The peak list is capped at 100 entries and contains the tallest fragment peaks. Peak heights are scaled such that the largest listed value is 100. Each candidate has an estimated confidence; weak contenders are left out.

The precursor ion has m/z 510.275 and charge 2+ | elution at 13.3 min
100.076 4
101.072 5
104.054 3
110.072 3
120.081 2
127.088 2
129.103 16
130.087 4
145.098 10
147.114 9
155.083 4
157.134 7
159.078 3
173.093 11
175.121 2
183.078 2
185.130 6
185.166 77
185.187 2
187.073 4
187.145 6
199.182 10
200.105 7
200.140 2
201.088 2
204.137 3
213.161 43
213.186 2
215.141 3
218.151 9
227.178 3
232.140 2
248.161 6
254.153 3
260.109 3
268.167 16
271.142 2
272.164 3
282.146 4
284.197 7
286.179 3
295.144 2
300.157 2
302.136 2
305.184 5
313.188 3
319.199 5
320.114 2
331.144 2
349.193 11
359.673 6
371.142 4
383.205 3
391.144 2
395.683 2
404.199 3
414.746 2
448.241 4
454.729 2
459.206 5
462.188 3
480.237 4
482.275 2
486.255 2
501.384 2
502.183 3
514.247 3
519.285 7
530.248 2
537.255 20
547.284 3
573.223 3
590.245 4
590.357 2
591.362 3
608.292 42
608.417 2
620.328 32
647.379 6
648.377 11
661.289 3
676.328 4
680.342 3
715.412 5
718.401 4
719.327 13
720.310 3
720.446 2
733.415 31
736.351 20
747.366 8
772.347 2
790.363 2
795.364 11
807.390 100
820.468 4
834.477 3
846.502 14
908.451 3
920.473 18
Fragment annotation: imm(Q) (101.072), imm(M) (104.054), y1-H2O (129.103), y1-NH3 (130.087), y1 (147.114), internal LA-CO (157.134), internal LA (185.130), a2 (185.166), internal AQ (200.105), y2-H2O (200.140), b2 (213.161), y2 (218.151), internal AGM (260.109), internal AQA (271.142), b3 (284.197), internal LAQ (313.188), internal GMM (320.114), y3 (349.193), y8-NH3 2+ (395.683), y8 2+ (404.199), y4 (480.237), y5 (537.255), y6 (608.292), y7-NH3 (719.327), y7 (736.351), y8-NH3 (790.363), y8 (807.390), y9 (920.473)
Proposed peptide: VLAQAGMMAK (99%)
Theoretical neutral mass: 1018.5304 Da
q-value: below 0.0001
Precursor neutral mass: 1018.535 Da
Order not shown by the fragments: none
Another precursor seems to contribute: ATILTAEATK, 2+, precursor 509.79. Ions: b2 (173.093), y2 (248.161), b3 (286.179), y3 (319.199), y4 (448.241), y6 (620.328), y7 (733.415), y8 (846.502)

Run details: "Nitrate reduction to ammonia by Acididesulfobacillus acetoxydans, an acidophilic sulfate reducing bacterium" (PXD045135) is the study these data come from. Taxon: Acididesulfobacillus acetoxydans. Sample conditions: strain: DSM 29876; material: cells; medium: anoxic basal medium with glycerol and yeast extract; time: mid-exponential phase; treatment: nitrate as electron acceptor (20 mM nitrate). enzyme=trypsin. MS2 spectra: HCD, acquired on Orbitrap Exploris 480.